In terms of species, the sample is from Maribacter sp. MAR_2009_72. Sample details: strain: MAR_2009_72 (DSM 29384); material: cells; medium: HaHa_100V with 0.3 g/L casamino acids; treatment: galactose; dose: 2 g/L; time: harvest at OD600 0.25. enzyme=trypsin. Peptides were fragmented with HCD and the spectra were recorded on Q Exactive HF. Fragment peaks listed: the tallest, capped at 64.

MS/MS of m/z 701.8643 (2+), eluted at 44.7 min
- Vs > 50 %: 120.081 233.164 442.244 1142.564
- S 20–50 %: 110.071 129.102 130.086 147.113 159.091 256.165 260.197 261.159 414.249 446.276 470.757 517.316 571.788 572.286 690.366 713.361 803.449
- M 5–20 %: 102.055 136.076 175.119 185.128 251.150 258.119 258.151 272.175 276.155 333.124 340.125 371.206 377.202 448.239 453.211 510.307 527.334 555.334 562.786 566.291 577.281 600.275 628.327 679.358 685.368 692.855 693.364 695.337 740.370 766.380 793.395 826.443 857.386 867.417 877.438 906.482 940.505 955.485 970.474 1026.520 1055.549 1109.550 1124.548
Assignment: FISDHIIEATEK [very high, 99%]
Elemental formula: C63H99N15O21
Monoisotopic mass: 1401.7140 Da
Bonds covered: 10 of 11
Residues whose order the peaks leave open: S3-D4
Fragment matches: 233.164 a2; 120.081 imm. F; 1142.564 y10; 147.113 y1; 129.102 y1-18; 690.366 y6; 572.286 y10^2 M+1; 803.449 y7; 571.788 y10^2; 470.757 y8^2; 130.086 y1-17; 261.159 b2; 110.071 imm. H; 713.361 b6; 600.275 b5; 577.281 y5; 340.125 internal SDH; 448.239 y4; 940.505 y8; 453.211 internal ISDH; 826.443 b7; 377.202 y3; 628.327 y11^2; 685.368 a6; 276.155 y2; 692.855 prec-18^2; 1026.520 b9; 102.055 imm. E; 955.485 b8; 1124.548 y10-18; 1109.550 b10-18; 562.786 y10-18^2; 251.150 internal HI